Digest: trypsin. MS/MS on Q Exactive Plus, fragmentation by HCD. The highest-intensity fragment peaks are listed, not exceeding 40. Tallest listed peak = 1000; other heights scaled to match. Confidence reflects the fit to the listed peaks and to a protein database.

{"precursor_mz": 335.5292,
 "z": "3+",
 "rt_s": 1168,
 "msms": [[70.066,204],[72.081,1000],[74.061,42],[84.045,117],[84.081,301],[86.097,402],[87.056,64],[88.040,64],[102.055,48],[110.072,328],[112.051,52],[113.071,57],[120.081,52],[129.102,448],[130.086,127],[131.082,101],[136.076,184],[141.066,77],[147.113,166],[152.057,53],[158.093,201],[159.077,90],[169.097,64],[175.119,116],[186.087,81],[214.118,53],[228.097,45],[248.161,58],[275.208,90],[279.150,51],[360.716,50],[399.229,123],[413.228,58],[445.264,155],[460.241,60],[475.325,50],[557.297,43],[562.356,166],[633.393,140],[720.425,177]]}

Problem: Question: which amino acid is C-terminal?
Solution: Lysine (K)

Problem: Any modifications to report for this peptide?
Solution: None to report.

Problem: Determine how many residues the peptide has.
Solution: 10 residues long.

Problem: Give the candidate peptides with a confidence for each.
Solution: VNASASSLKK, firm, 99%

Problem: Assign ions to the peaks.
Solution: y1 147.113, y1²⁺ 74.061, y2 275.208, y4 475.325, y5 562.356, y6 633.393, y7 720.425, y7²⁺ 360.716, b2 214.118, y1-H2O 129.102, y1-NH3 130.086, int(AS-CO) 131.082, int(AS-H2O) 141.066, int(NA-CO) 158.093, int(AS) 159.077, int(NA) 186.087, imm. V 72.081, imm. K-NH3 84.081, imm. L/I 86.097, imm. N 87.056

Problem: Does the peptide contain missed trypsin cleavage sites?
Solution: No cut occurred after K9, so the count is 1.

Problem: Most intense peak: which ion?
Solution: The ion observed at m/z 72.081 is imm. V. It represents the immonium ion of valine.

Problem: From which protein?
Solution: Fascin (Fscn1, Q61553), residues 33 to 42.